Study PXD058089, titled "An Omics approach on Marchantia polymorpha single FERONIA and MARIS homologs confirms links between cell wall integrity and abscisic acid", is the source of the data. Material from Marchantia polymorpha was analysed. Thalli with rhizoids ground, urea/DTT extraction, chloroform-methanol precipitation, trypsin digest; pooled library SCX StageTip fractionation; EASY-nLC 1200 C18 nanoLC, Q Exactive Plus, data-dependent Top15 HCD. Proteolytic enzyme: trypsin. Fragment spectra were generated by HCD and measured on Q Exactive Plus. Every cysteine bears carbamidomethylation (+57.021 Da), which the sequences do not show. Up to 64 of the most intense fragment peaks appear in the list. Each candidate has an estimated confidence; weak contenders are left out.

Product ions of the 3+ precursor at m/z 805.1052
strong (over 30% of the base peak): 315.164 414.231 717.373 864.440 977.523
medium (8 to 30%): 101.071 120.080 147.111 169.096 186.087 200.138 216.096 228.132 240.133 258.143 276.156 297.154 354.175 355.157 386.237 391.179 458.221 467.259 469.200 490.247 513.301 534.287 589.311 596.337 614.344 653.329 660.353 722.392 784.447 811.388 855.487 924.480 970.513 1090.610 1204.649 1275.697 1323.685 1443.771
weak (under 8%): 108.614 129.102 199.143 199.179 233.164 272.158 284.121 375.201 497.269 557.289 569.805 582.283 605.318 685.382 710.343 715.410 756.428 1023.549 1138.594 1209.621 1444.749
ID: VSQVVTGLADPAANIIFGAVVDEK
Posterior probability: 99%
Mods: none | Formula: C108H177N27O35 | Monoisotopic mass: 2412.2900 Da | Precursor mass error: +1.5 ppm | Backbone bonds with an ion: 19 of 23 | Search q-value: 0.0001 | Measured neutral mass: 2412.294 Da | Stretches of unproven order: V1-Q3, G7-L8, P11-A12
Identified fragments: immonium Q 101.071, immonium F 120.080, y(1)-H2O 129.102, y(1) 147.111, b(2)-H2O 169.096, internal AN 186.087, internal VV 199.143, internal QV-CO 200.138, internal SQ 216.096, internal QV 228.132, internal PAA 240.133, y(2)-H2O 258.143, internal TGL 272.158, y(2) 276.156, internal ADP 284.121, b(3)-H2O 297.154, b(3) 315.164, internal PAAN 354.175, internal ADPA 355.157, internal FGAV 375.201, a(4) 386.237, y(3) 391.179, b(4) 414.231, internal PAANI 467.259, y(4) 490.247, b(5) 513.301, y(5) 589.311, b(6)-H2O 596.337, b(6) 614.344, y(6) 660.353, y(7) 717.373, y(14) 2+ 722.392, b(8) 784.447, b(9) 855.487, y(8) 864.440, b(10) 970.513, y(9) 977.523, y(10) 1090.610, b(12) 1138.594, y(11) 1204.649, y(12) 1275.697, b(14) 1323.685, y(14) 1443.771